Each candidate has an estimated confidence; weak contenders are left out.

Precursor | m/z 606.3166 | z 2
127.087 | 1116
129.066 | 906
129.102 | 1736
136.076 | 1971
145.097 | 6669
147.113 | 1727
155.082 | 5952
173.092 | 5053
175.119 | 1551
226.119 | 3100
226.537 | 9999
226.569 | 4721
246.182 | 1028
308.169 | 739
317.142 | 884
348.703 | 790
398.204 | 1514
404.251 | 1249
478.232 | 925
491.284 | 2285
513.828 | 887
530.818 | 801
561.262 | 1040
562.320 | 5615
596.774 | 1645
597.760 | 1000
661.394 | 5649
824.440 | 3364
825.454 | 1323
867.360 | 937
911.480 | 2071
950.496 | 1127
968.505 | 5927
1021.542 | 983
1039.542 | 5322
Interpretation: ATAGSYVASGTVK, 0.99
Modifications: none
Molecular formula: C52H86N14O19
Calculated monoisotopic mass: 1210.6194 Da
Precursor error: -0.6 ppm
Explained intensity: 67%
Bonds covered: 10 of 12
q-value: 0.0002
Peak assignments:
127.087 | 1116 <unassigned>
129.066 | 906 <internal-AG>
129.102 | 1736 <y1-H2O+>
136.076 | 1971 <imm Y>
145.097 | 6669 <a2+>
147.113 | 1727 <y1+>
155.082 | 5952 <b2-H2O+>
173.092 | 5053 <b2+>
175.119 | 1551 <unassigned>
226.119 | 3100 <b3-H2O+>
226.537 | 9999 <unassigned>
226.569 | 4721 <unassigned>
246.182 | 1028 <y2+>
308.169 | 739 <unassigned>
317.142 | 884 <unassigned>
348.703 | 790 <unassigned>
398.204 | 1514 <unassigned>
404.251 | 1249 <y4+>
478.232 | 925 <unassigned>
491.284 | 2285 <y5+>
513.828 | 887 <unassigned>
530.818 | 801 <unassigned>
561.262 | 1040 <unassigned>
562.320 | 5615 <y6+>
596.774 | 1645 <unassigned>
597.760 | 1000 <unassigned>
661.394 | 5649 <y7+>
824.440 | 3364 <y8+>
825.454 | 1323 <unassigned>
867.360 | 937 <unassigned>
911.480 | 2071 <y9+>
950.496 | 1127 <y10-H2O+>
968.505 | 5927 <y10+>
1021.542 | 983 <y11-H2O+>
1039.542 | 5322 <y11+>

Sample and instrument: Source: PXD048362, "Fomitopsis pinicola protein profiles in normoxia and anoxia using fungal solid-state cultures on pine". Origin (species): Fomitopsis pinicola. The protease used was trypsin. MS instrument: Orbitrap Exploris 480.